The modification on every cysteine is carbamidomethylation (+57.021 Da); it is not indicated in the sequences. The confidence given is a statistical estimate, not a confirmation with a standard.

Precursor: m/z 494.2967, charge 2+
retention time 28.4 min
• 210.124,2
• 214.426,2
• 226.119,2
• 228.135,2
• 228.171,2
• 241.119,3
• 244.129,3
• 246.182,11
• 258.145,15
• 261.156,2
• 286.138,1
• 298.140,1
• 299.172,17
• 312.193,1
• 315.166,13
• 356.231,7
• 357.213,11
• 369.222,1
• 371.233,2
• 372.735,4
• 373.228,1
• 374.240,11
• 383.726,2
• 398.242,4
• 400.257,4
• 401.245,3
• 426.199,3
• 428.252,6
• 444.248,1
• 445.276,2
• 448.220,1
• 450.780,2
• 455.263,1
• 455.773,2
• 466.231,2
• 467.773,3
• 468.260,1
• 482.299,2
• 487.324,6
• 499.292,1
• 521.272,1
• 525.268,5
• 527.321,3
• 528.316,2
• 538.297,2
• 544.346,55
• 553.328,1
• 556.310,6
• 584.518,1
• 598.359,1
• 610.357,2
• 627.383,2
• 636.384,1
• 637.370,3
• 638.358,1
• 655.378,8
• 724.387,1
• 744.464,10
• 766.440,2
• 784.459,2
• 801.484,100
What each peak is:
801.48 → y7
544.35 → y5
299.17 → int(GLQ)
258.15 → int(GK[Lactyl])
315.17 → int(GK[Lactyl]G)
374.24 → y3
357.21 → y3-NH3
246.18 → y2
744.46 → y6
356.23 → y3-H2O
428.25 → int(GK[Lactyl]GL)
487.32 → y4
398.24 → int(GLQV)
372.74 → y6++
401.25 → y7++
527.32 → y5-NH3
244.13 → b3
784.46 → y7-NH3
450.78 → y8++
228.14 → int(QV)
228.17 → y2-H2O
226.12 → b3-H2O
499.29 → int(K[Lactyl]GLQ)
444.25 → b4
Match: SVGK[Lactyl]GLQVK, probability 0.75; alternatively none of these, probability 0.25
Observed mass: 986.579 Da

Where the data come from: The analysed material came from Homo sapiens. The sample: strain: HepG2; material: cells; health: hepatoblastoma; genotype: SIRT1 knockout; extract: lysine lactylation peptide enrichment (pan anti-Kla). For digestion, trypsin was used. Measured on Q Exactive HF (HCD).